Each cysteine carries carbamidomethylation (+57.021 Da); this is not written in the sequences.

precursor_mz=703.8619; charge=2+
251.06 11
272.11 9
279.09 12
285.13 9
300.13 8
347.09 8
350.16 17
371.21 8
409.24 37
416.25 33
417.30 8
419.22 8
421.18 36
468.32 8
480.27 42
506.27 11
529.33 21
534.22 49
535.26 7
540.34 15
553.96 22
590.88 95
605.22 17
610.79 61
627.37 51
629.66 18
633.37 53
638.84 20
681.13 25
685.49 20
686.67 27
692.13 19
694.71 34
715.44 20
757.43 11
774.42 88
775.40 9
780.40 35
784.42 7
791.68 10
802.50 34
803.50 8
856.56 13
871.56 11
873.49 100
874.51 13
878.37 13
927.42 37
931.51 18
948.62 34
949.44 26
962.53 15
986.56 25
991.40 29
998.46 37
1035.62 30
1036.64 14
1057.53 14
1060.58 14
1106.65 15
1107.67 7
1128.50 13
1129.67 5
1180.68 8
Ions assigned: 409.24 (y3+ +NNR[Label:13C(6)]) | 480.27 (y4+ +A) | 627.37 (y5+ +F) | 774.42 (y6+ +F) | 873.49 (y7+ +V) | 986.56 (y8+ +I) | 1057.53 (y9+ +A) | 529.33 (y9++) | 1128.50 (y10+ +A) | 279.09 (b2+ +DY) | 350.16 (b3+ +A) | 421.18 (b4+ +A) | 534.22 (b5+ +I) | 633.37 (b6+ +V) | 780.40 (b7+ +F) | 927.42 (b8+ +F) | 998.46 (b9+ +A) | 251.06 (a2+) | 506.27 (a5+) | 694.71 (p-H2O++) | 535.26 (b5+ isotope) | 775.40 (y6+ isotope) | 874.51 (y7+ isotope) | 1129.67 (y10+ isotope)
Putative peptide: DYAAIVFFANNR[Label:13C(6)]
Reliability: 99%
Formula: C59[13C]6H93N17O18
Share of listed intensity explained: 49%
Bonds covered: 8 of 11
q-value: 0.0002
From protein: Acidic fibroblast growth factor intracellular-binding protein (FIBP, O43427)
Location: 172-183
Order not fixed by the main ion series: D1-Y2, N10-R12

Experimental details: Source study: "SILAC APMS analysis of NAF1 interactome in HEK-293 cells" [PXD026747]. The sample was taken from Homo sapiens. The sample: strain: Flp-In T-REx 293; material: cells; time: 3 h induction. Proteins were proteolysed with trypsin. Run on LTQ Orbitrap Elite. Fragment tolerance: 0.5 m/z.